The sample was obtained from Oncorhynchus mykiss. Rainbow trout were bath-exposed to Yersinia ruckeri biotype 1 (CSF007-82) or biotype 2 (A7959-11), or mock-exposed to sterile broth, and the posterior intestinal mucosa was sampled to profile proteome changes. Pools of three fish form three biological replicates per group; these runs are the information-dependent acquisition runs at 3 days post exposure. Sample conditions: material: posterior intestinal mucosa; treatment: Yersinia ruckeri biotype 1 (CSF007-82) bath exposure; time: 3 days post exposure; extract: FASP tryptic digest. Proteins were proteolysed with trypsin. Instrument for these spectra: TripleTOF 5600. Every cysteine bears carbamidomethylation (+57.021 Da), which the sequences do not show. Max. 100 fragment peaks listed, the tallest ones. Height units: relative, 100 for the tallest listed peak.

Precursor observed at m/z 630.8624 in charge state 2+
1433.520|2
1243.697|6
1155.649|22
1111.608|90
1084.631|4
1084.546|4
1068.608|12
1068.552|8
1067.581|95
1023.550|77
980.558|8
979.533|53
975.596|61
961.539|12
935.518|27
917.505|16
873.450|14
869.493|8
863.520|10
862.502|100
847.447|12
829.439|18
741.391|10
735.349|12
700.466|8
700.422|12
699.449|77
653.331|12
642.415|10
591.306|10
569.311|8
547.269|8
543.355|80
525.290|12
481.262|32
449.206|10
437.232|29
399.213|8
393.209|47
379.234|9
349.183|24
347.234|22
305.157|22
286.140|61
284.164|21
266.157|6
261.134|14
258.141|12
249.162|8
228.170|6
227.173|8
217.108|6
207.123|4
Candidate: DGLLYGVPVSIK [high]
PTMs: none | Mass error: -1.8 ppm | Explained intensity: 35% | Bonds covered: 6 of 11
Peaks accounted for: y8 862.502; y5 543.355; y7 699.449; b3 286.140; y9 975.596; y3 347.234; internal PVS 284.164; a3 258.141; y6 642.415